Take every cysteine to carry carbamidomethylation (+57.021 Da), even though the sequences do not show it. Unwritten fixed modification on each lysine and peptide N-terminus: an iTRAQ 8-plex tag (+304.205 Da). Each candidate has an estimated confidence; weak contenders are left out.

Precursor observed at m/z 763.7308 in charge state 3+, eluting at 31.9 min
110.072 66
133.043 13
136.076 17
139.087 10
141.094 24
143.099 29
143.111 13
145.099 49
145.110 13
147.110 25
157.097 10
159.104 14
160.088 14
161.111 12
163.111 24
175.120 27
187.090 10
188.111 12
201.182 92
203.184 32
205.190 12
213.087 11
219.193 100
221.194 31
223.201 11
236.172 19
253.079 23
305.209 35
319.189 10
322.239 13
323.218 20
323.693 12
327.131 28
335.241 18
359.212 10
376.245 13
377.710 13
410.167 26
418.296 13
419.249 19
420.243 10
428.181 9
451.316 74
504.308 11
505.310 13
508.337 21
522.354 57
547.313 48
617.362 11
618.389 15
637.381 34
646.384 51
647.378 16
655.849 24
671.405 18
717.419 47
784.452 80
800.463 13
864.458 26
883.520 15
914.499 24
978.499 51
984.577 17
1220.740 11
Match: NQVAM[Oxidation]NPNN[Deamidated]TVFDAK isolated at M+1 (confidence 0.55); NQVAM[Oxidation]NPN[Deamidated]NTVFDAK isolated at M+1 (confidence 0.35)
Fragment ions under the best match: {"y4": 784.45, "y1": 451.32, "y2": 522.35, "b3": 646.38, "b6": 978.50, "b2": 547.31, "b4": 717.42, "y3": 637.38, "internal-PNN[Deamidated]": 327.13, "b5": 864.46, "y9 2+": 655.85, "b6-CH4SO": 914.50, "y6": 984.58, "y5": 883.52, "a3": 618.39}

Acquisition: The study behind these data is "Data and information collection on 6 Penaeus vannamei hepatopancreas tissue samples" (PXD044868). The sample comes from Penaeus vannamei. Sample conditions: material: hepatopancreas; treatment: white spot syndrome virus infection; time: 12 h post infection. Digestion was done with trypsin. Recorded on Q Exactive HF.